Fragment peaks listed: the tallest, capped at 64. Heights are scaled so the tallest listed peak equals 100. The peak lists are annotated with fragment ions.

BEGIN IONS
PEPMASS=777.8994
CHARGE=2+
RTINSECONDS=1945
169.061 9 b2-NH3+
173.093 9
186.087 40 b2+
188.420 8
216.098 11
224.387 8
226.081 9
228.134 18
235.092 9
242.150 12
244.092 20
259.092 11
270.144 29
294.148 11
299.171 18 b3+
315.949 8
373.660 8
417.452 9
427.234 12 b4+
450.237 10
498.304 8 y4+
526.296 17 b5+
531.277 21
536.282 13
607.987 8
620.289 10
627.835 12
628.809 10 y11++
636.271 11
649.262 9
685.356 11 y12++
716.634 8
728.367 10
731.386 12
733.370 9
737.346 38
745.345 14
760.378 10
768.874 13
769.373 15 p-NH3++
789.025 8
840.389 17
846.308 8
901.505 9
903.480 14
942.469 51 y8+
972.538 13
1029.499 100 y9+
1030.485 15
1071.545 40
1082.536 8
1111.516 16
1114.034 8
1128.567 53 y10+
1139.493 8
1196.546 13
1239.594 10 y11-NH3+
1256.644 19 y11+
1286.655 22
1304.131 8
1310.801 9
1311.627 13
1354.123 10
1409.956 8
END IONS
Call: GQLQVSPEMSITHK
Conf.: 0.90
Other candidates: n/a
Mods: none | Molecular formula: C66H111N19O22S | Bond coverage: 6 of 13 | Neutral mass: 1553.784 Da | Stretches of unproven order: G1-Q2, P7-S10, I11-K14

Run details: The sample: run type: standard. Fragmentation: HCD. Origin: chemical peptide synthesis.